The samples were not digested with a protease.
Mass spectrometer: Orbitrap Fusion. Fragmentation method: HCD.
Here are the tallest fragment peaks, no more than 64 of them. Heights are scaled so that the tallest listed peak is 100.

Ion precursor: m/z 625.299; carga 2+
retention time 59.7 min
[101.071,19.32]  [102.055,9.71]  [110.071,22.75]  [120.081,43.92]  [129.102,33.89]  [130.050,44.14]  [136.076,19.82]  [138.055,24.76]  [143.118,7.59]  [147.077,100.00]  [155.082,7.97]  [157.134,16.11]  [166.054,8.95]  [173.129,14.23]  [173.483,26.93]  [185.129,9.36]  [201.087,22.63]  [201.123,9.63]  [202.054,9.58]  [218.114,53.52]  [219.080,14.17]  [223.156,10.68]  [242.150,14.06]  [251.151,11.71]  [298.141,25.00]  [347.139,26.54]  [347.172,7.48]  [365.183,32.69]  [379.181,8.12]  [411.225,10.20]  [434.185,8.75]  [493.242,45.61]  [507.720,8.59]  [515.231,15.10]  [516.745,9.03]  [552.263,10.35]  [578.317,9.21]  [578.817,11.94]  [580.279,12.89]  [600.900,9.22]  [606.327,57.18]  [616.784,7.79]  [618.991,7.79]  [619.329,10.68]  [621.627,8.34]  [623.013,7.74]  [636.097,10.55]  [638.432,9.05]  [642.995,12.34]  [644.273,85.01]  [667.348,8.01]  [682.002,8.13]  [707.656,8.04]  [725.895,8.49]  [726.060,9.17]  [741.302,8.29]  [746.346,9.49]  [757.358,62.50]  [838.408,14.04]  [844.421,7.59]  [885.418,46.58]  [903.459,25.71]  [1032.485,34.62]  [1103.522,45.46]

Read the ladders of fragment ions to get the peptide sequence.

The precursor at m/z 625.299, charge 2+, has a neutral mass of 1248.583 Da.

Reading the y ions from the C-terminus, with water plus a proton (19.018) as the start:
y1 147.077: +128.059 = Q
y2 218.114: +71.037 = A
y3 365.183: +147.069 = F
y4 493.242: +128.059 = Q
y5 606.327: +113.085 = L/I
y(n) 903.459: +297.132 = unidentified residues
Delta mass, final y ion to intact peptide (MH+): 346.13 = unidentified residues

For the b series, read from the N-terminus and start from a proton (1.007):
b2 219.080: +218.073 = possibly A + M(+15.99), or M + S (order not shown)
b3 347.139: +128.059 = Q
b5 515.231: +168.092 = possibly A + P (order not shown)
b6 644.273: +129.042 = E
b7 757.358: +113.085 = L/I
b8 885.418: +128.060 = Q
b9 1032.485: +147.067 = F
b10 1103.522: +71.037 = A
Subtracting water and the last b ion from MH+: 128.06 = Q

So far the sequence reads <218.073>Q<168.092>ELQFAQ, with masses in place of the unread parts. L is written for L/I.

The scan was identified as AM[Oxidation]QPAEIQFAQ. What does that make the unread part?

- AM[Oxidation]: calculated 218.073, observed 218.073
- PA: calculated 168.090, observed 168.092
Total: 1248.581 Da calculated, 1248.583 Da from the precursor.

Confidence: 0.99
Peak labels: 147.077 y1, 218.114 y2, 365.183 y3, 493.242 y4, 606.327 y5, 903.459 y8, 219.080 b2, 347.139 b3, 515.231 b5, 644.273 b6, 757.358 b7, 885.418 b8, 1032.485 b9, 1103.522 b10, 130.050 y1-NH3, 201.087 y2-NH3, 347.172 y3-H2O, 155.082 b2-CH4SO, 616.784 precursor-NH3++, 242.150 internal IQ, 298.141 internal PAE, 411.225 internal PAEI, 101.071 imm Q, 102.055 imm E, 120.081 imm F